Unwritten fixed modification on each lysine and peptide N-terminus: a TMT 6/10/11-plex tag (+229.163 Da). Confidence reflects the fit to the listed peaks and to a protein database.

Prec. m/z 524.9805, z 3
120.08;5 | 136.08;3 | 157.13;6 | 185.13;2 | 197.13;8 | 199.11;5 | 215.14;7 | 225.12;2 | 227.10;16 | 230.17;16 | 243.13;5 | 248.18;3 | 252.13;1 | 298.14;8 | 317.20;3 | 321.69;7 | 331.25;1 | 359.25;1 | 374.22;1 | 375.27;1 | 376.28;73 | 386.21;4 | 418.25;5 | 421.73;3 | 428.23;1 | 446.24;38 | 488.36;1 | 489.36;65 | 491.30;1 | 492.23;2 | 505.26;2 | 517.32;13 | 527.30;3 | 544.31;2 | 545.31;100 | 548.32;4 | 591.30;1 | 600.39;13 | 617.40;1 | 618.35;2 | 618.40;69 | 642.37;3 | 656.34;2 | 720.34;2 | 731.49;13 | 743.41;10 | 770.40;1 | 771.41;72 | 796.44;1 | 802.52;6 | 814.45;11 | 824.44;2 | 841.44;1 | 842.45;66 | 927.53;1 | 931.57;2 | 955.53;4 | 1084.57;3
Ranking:
1. SEVPEAIELK, firm
Modifications: only the fixed ones
Molecular formula: C65[13C]8H123N13[15N]2O22
Precursor error: +1.3 ppm
Intensity explained: 92%
Cleavages seen: 9 of 9
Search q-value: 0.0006
Protein's organism: Drosophila melanogaster
Fragment assignments: y(1) at 376.28, y(2) at 489.36, y(3) at 618.40, y(4) at 731.49, y(5) at 802.52, y(6) at 931.57, b(1) at 317.20, b(2) at 446.24, b(3) at 545.31, b(4) at 642.37, b(5) at 771.41, b(6) at 842.45, b(7) at 955.53, b(8) at 1084.57, y(1)-NH3 at 359.25, y(3)-H2O at 600.39, b(2)-H2O at 428.23, b(3)-H2O at 527.30, b(6)-H2O at 824.44, a(2) at 418.25, a(3) at 517.32, a(5) at 743.41, a(6) at 814.45, a(7) at 927.53, internal AI-CO at 157.13, internal AI at 185.13, internal VP at 197.13, internal PE-CO at 199.11, internal IE-CO at 215.14, internal IE-H2O at 225.12, internal PE at 227.10, internal IE at 243.13, internal PEA at 298.14, whole tag at 230.17

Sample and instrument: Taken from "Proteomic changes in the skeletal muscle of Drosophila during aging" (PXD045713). Organism(s): Drosophila melanogaster. Sample details: run type: fraction series; strain: w1118; material: thorax (skeletal muscle), male; mixed conditions: age 1 week and 8 weeks; fraction: 7. The protease used was trypsin. MS/MS on Orbitrap Fusion, fragmentation by HCD.